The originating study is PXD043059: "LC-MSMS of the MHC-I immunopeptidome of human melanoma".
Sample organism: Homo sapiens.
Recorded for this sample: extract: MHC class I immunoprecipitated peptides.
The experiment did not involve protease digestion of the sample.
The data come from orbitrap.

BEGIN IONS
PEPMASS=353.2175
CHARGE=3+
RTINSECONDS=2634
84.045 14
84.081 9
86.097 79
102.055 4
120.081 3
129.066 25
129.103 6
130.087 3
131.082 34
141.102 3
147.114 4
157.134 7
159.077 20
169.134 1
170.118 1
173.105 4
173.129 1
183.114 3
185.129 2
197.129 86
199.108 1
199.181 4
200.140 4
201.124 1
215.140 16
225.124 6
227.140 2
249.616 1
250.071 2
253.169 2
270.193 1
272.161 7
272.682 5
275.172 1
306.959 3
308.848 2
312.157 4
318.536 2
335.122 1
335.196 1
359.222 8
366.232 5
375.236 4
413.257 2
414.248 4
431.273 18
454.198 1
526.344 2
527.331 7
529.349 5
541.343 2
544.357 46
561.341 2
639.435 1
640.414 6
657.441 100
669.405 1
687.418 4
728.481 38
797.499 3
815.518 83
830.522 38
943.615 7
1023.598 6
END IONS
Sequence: EISALIRQK
Estimated confidence: 0.99
Precursor error: +1.4 ppm
Explained intensity: 69%
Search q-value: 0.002
Precursor neutral mass: 1056.631 Da
Peak identities: 147.114: y(1) +K; 275.172: y(2) +Q; 431.273: y(3) +R; 544.357: y(4) +I; 272.682: y(4)²⁺; 657.441: y(5) +L; 728.481: y(6) +A; 815.518: y(7) +S; 129.103: y(1)-H2O; 130.087: y(1)-NH3; 414.248: y(3)-NH3; 526.344: y(4)-H2O; 527.331: y(4)-NH3; 640.414: y(5)-NH3; 797.499: y(7)-H2O; 225.124: b(2)-H2O; 312.157: b(3)-H2O; 102.055: a(1); 215.140: a(2); 131.082: internal-SA-CO; 157.134: internal-AL-CO; 159.077: internal-SA; 173.129: internal-IS-CO; 183.114: internal-IS-H2O; 185.129: internal-AL; 201.124: internal-IS; 270.193: internal-IR; 272.161: internal-ISA; 84.045: Imm-E-H2O; 84.081: Imm-K-NH3; 86.097: Imm-L/I